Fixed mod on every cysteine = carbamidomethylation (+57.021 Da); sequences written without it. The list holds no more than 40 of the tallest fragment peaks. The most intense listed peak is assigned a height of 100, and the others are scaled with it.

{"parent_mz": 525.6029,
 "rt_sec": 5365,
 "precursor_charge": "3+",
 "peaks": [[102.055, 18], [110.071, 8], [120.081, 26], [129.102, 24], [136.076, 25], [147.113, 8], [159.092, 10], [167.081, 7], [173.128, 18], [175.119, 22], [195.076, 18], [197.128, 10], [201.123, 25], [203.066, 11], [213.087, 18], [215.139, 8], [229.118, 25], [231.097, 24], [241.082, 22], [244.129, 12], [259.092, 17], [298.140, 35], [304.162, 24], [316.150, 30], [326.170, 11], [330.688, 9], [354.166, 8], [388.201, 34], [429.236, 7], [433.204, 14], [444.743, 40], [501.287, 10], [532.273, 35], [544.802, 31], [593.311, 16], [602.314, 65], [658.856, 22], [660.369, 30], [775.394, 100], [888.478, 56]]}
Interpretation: EEIDSILN(deam)KVEER (99%)
Modified residues: deamidation on N8
Formula: C66H111N17O27
Intensity explained: 82%
Bonds covered: 11 of 12
Protein match: Spermine synthase (SMS, P52788)
Taxon: Homo sapiens
Precursor neutral mass: 1573.787 Da
Fragment ions:
102.055  a1
173.128  internal SI-28
175.119  y1
201.123  internal SI
203.066  internal DS
229.118  internal ID
231.097  a2
241.082  b2-18
244.129  internal N(deam)K
259.092  b2
298.140  internal IDS-18
304.162  y2
316.150  internal IDS
330.688  y5(2+)
354.166  b3-18
388.201  y6(2+)
429.236  internal IDSI
433.204  y3
444.743  y7(2+)
501.287  y8(2+)
532.273  y4
544.802  y9(2+)
593.311  y10-18(2+)
602.314  y10(2+)
658.856  y11(2+)
660.369  y5
775.394  y6
888.478  y7

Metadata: Sample from Homo sapiens. Experimental condition: material: prostate tissue, FFPE radical prostatectomy; extract: whole cell protein extract, FASP digest; method: super-SILAC spike-in, SAX fractionation, Q Exactive. The peptides result from digestion with trypsin. Fragmentation technique: HCD.